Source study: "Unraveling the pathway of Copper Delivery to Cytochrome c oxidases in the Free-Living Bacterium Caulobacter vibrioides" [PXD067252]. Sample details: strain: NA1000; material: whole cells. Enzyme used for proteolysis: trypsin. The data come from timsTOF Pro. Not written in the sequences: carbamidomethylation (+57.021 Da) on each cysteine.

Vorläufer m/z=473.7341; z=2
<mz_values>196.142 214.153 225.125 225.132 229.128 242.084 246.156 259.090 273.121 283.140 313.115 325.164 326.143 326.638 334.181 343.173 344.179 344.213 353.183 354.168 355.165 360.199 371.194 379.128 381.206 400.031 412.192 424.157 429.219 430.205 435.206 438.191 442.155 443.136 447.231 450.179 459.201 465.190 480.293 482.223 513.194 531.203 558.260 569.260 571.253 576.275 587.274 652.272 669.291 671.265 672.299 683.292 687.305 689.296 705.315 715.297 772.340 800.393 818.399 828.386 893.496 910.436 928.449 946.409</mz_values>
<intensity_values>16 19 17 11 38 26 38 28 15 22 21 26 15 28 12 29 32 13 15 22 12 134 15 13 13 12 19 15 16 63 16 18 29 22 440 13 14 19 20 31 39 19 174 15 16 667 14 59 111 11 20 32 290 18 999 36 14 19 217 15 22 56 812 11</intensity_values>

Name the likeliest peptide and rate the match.
QLEESNAR
Match confidence: 99%
Other possibilities: none

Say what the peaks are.
y2 = 246.156, y3 = 360.199, y4 = 447.231, y5 = 576.275, y6 = 705.315, y7 = 818.399, b3 = 371.194, b5 = 587.274, b7 = 772.340, y2-NH3 = 229.128, y3-NH3 = 343.173, y4-H2O = 429.219, y4-NH3 = 430.205, y5-H2O = 558.260, y6-H2O = 687.305, y7-H2O = 800.393, b2-NH3 = 225.125, b3-H2O = 353.183, b3-NH3 = 354.168, b4-H2O = 482.223, b5-H2O = 569.260, b6-H2O = 683.292, a2 = 214.153, internal SNA = 273.121

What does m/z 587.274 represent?
At m/z 587.274: b5, corresponding to the first 5 residues (QLEES), charge 1+.

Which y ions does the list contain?
y2, y3, y4, y5, y6 and y7.

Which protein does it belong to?
Type I secretion outer membrane protein rsaFb (rsaFb, A0A0H3C7S5), residues 169 to 176.